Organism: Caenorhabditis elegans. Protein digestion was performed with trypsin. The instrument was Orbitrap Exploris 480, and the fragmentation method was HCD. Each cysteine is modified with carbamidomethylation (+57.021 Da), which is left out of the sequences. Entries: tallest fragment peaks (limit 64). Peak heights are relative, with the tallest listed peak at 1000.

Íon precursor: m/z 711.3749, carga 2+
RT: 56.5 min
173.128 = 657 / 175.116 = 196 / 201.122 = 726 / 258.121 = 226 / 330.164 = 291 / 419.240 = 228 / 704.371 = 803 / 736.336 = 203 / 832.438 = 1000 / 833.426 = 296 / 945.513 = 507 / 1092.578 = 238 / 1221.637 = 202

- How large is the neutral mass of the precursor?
  A neutral mass of 1420.735 Da follows from (m/z − 1.00728) × 2.

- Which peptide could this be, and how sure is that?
  SLEFLQGVEPFR
How sure: high, 99%

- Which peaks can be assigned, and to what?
  832.438 -> y7, 704.371 -> y6, 201.122 -> b2, 173.128 -> a2, 945.513 -> y8, 330.164 -> b3, 1092.578 -> y9, 419.240 -> y3, 1221.637 -> y10, 175.116 -> y1

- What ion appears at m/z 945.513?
  The ion y8 accounts for m/z 945.513: the last 8 residues (LQGVEPFR), charge 1+.

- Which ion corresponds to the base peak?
  The signal at m/z 832.438 is annotated y7: the last 7 residues (QGVEPFR), charge 1+.